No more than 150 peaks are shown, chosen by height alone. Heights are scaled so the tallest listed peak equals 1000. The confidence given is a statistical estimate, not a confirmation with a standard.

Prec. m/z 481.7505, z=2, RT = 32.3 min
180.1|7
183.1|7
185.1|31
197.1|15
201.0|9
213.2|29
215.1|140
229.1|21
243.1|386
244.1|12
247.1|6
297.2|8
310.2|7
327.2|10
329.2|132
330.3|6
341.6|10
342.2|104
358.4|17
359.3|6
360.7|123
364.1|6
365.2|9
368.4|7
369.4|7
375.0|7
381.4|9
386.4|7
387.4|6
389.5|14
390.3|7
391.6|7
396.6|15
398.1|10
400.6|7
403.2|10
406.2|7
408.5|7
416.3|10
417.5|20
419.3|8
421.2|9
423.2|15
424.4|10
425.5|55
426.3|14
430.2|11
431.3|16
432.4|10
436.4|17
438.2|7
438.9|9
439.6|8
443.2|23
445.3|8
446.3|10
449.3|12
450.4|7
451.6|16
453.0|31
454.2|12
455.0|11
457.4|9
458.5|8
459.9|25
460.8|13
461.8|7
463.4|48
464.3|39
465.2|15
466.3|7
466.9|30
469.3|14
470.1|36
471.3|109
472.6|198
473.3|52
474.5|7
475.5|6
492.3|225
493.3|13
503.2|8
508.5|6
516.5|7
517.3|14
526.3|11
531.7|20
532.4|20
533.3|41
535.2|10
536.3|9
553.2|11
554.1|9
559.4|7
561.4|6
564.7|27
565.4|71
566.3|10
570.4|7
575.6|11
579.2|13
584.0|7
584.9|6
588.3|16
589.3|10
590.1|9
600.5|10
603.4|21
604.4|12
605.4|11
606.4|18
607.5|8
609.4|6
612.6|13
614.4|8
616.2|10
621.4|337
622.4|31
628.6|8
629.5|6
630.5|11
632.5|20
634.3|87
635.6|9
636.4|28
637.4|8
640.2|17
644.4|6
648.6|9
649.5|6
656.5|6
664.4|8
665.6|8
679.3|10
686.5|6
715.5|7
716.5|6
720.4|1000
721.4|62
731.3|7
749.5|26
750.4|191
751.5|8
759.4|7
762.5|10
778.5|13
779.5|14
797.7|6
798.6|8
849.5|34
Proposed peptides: {"LEVEYPGR": 0.99}
PTMs: none
Precursor mass error: -0.5 ppm
Intensity explained: 62%
Bond coverage: 5 of 7
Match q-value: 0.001
Peak annotations:
215.1	a2 or y2-NH3
243.1	b2
329.2	y3
342.2	b3
360.7	y6^2+
425.5	y7^2+
443.2	a4
471.3	b4
472.6	prec-H2O^2+
492.3	y4
493.3	y4 M+1
603.4	y5-H2O
621.4	y5
622.4	y5 M+1
634.3	b5
720.4	y6
721.4	y6 M+1
849.5	y7

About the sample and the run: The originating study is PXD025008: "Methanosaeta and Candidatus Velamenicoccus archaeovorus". Sample details: run type: fraction series; organism: Methanosaeta and Candidatus Velamenicoccus archaeovorus (enrichment culture); material: cells; medium: methanogenic medium with limonene as carbon source; fraction: gel slice 10. The digest was prepared with trypsin. Setup: LTQ Orbitrap Velos, CID. The fragment scans are low resolution (about ±0.5 m/z).